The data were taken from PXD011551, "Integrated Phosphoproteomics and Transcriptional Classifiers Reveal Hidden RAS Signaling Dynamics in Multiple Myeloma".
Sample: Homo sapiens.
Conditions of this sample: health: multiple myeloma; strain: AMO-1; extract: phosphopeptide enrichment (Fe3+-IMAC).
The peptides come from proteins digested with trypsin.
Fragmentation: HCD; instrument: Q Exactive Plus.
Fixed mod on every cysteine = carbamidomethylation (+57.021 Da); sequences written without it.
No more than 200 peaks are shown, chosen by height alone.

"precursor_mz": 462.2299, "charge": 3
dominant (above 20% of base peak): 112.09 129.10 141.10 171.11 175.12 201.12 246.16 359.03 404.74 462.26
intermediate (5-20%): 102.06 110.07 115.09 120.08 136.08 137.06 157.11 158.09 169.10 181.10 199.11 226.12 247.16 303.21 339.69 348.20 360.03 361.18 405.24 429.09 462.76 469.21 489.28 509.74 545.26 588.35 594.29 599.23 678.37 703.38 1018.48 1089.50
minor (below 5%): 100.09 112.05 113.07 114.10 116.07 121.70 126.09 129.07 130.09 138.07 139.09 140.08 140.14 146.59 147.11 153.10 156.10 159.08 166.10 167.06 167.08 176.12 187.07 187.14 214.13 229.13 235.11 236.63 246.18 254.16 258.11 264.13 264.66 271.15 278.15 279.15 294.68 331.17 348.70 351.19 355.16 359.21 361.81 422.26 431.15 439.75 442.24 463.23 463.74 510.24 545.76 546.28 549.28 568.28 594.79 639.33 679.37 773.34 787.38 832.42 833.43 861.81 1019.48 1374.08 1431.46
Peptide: PTPAGEEDVKDAR (confident)
Molecular formula: C57H93N17O23
Calculated mass: 1383.6630 Da
Precursor mass error: +3.5 ppm
Share of listed intensity explained: 43%
Species: Homo sapiens
Observed mass: 1383.668 Da
Cleavage: one end was not made by the enzyme
Stretches of unproven order: P1-T2, G5-E6
Fragment assignments:
E immonium 102.06
R-NH3 immonium 112.09
y1-H2O 157.11
y1-NH3 158.09
a2 171.11
y1 175.12
y1 isotope 176.12
y3 2+ 181.10
b2 199.11
internal-PAG 226.12
y2-NH3 229.13
y4-NH3 2+ 236.63
y2 246.16
y2 isotope 247.16
internal-AGE 258.11
b3-H2O 278.15
y5 2+ 294.68
internal-PAGE 355.16
y3 361.18
y4 489.28
y9 2+ 509.74
y9 2+ isotope 510.24
y10 2+ 545.26
y10 2+ isotope 545.76
y5 588.35
internal-PAGEED 599.23
y6 703.38
y7 832.42
y9 1018.48
y9 isotope 1019.48